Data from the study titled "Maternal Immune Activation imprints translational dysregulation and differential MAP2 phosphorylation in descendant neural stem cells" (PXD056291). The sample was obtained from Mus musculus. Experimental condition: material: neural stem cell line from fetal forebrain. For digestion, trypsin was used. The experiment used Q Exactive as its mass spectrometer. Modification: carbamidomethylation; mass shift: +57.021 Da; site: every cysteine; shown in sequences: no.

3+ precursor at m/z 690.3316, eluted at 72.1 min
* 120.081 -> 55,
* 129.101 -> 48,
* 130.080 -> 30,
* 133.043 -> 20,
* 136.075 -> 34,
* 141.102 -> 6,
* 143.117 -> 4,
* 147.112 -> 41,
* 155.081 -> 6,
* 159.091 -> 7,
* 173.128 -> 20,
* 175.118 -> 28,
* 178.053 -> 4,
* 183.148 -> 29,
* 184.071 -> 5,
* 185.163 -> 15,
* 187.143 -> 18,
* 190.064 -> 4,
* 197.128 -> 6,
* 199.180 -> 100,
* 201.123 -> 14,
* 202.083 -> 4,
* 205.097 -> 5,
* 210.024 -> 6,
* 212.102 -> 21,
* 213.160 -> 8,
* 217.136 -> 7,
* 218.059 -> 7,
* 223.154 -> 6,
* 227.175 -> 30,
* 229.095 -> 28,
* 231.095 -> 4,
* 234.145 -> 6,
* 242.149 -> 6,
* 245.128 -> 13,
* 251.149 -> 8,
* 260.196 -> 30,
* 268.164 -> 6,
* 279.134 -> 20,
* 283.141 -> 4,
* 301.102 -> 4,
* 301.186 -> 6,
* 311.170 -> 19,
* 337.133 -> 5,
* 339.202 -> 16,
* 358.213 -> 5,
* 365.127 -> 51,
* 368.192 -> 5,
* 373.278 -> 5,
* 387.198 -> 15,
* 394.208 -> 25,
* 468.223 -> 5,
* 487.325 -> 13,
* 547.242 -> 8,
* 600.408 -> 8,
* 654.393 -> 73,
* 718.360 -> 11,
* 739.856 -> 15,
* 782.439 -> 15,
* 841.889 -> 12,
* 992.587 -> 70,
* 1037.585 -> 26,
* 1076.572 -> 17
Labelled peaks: 147.11 (y1 +K), 260.20 (y2 +L), 373.28 (y3 +L), 187.14 (y3++), 487.33 (y4 +N), 600.41 (y5 +I), 739.86 (y12++), 841.89 (y14++ +GF), 227.18 (b2 +LI), 387.20 (b3 +C), 129.10 (y1-H2O), 199.18 (a2), 365.13 (int. CGF), 120.08 (Imm-F), 133.04 (Imm-C(cam))
Possible peptides:
* LICGFMDDCKNDINLLK - high
Calculated mass: 2067.9792 Da; Precursor error: -3.0 ppm; Bond coverage: 8 of 16; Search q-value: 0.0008; Source protein: Golgi apparatus protein 1 (Glg1, Q61543); Protein positions: 229-245; Precursor neutral mass: 2067.973 Da